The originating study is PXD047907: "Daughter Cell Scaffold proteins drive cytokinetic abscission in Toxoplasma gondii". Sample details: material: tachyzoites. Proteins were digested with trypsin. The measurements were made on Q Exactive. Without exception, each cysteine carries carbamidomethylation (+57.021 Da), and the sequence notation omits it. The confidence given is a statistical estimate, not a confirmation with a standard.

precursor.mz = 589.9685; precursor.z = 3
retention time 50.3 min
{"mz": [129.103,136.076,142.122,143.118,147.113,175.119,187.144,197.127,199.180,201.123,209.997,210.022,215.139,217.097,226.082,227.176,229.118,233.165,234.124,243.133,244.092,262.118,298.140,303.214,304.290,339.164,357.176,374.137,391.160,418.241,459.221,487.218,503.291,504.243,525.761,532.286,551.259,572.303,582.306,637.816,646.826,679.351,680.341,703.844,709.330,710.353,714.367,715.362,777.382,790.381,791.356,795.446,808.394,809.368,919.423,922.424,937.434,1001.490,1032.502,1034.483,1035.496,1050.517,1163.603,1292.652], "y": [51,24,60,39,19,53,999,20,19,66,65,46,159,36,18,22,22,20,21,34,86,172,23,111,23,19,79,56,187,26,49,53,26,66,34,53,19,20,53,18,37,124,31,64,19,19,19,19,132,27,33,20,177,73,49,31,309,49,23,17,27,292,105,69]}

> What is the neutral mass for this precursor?
Using (m/z − 1.00728) × 3, the mass is 1766.884 Da.

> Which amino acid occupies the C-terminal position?
The residue is lysine (K).

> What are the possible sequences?
TIFNELLEEFNDRK
How sure: confident

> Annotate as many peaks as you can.
187.144 a2; 937.434 y7; 1050.517 y8; 391.160 int FNE; 808.394 y6; 262.118 int FN; 215.139 b2; 777.382 y12²⁺; 679.351 y5; 303.214 y2; 1163.603 y9; 244.092 int NE; 357.176 int NEL; 1292.652 y10; 504.243 int IFNE; 703.844 y11²⁺; 582.306 y9²⁺; 532.286 y4; 129.103 y1-H2O; 459.221 b4-NH3; 919.423 y7-H2O; 646.826 y10²⁺; 525.761 y8²⁺; 243.133 int EL; 790.381 y6-H2O; 418.241 y3; 1032.502 y8-H2O; 227.176 int LL; 234.124 int FN-CO; 197.127 b2-H2O; 199.180 int LL-CO; 147.113 y1; 339.164 int NEL-H2O; 637.816 y10-H2O²⁺; 226.082 int NE-H2O

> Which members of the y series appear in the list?
y1, y2, y3, y4, y5, y6, y7, y8, y9, y10, y11 and y12.

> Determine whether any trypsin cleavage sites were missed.
It contains 1, located after R13.

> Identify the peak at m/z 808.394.
That's y6 at m/z 808.394, in other words the last 6 residues (EFNDRK), charge 1+.

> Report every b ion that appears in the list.
b2.